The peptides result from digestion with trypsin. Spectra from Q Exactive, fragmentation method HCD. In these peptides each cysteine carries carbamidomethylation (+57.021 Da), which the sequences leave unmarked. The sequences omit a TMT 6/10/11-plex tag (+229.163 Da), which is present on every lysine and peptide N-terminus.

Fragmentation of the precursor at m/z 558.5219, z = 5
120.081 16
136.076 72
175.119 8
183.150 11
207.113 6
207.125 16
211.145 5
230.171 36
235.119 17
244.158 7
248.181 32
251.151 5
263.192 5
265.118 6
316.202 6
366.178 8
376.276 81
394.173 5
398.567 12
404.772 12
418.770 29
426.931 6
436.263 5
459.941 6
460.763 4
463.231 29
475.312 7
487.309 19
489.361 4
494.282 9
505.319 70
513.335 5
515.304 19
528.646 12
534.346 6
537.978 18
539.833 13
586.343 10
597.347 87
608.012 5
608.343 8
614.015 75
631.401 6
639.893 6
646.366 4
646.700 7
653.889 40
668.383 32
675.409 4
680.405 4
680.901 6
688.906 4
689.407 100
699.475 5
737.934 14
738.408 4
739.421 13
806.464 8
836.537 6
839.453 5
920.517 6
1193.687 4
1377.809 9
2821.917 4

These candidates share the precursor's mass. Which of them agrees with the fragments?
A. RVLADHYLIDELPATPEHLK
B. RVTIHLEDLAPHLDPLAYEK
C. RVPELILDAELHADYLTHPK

Select B (RVTIHLEDLAPHLDPLAYEK).

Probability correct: 99%
Assigned peaks:
  136.076 imm. Y
  183.150 internal PL-CO
  207.125 internal PH-CO
  211.145 internal PL
  230.171 cleaved tag
  235.119 internal PH
  244.158 y2-H2O^2
  251.151 internal IH
  366.178 internal HLD
  376.276 y1
  398.567 b8^3
  418.770 b5^2
  436.263 b9^3
  459.941 b10^3
  463.231 internal PHLD
  475.312 b6^2
  487.309 y2-H2O
  505.319 y2
  537.978 b12^3
  539.833 b7^2
  597.347 b8^2
  614.015 b14^3
  646.366 b15^3
  646.700 b15^3 13C
  653.889 b9^2
  668.383 y3
  680.405 b10-H2O^2
  680.901 b10-NH3^2
  689.407 b10^2
  699.475 b4
  737.934 b11^2
  739.421 y4
  806.464 b12^2
  836.537 b5
  920.517 b14^2
  1193.687 b8
  1377.809 b10